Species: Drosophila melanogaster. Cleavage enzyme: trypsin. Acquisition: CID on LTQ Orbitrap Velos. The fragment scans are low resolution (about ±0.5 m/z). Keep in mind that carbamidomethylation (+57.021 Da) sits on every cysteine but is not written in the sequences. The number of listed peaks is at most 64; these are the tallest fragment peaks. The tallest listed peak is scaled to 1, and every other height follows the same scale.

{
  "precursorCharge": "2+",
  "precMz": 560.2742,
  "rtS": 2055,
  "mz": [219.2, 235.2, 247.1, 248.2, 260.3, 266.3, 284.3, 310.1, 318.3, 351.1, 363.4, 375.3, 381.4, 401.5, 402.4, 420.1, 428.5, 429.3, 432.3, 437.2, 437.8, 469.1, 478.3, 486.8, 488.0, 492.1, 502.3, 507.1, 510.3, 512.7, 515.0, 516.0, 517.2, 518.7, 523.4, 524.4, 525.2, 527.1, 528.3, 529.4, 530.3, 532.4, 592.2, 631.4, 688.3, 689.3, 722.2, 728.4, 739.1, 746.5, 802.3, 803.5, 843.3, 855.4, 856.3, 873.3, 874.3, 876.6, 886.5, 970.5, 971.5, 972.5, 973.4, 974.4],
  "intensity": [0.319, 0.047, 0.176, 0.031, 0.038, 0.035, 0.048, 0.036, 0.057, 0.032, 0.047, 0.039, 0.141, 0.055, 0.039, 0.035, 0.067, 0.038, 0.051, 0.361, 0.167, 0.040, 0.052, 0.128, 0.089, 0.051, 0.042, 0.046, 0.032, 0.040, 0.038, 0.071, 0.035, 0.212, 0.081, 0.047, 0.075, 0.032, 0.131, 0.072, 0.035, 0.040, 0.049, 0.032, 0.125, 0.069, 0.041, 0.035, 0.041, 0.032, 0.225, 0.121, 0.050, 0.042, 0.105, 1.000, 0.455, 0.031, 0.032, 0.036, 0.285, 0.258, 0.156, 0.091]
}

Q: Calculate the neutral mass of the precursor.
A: A neutral mass of 1118.534 Da follows from (m/z − 1.00728) × 2.

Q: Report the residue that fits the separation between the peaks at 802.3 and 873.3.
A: The difference is 71.0, which corresponds to alanine (A), residue mass 71.0.

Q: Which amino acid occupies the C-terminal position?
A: It is lysine (K).

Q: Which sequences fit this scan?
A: FVANCFPHK (99%)

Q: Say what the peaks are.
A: [(381.4, "y3"), (528.3, "y4"), (688.3, "y5"), (802.3, "y6"), (873.3, "y7"), (437.2, "y7^2"), (972.5, "y8"), (486.8, "y8^2"), (247.1, "b2"), (318.3, "b3"), (432.3, "b4"), (592.2, "b5"), (855.4, "y7-H2O"), (856.3, "y7-NH3"), (722.2, "b6-NH3"), (219.2, "a2"), (689.3, "y5 M+1"), (803.5, "y6 M+1"), (874.3, "y7 M+1")]

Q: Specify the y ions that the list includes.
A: y3, y4, y5, y6, y7 and y8.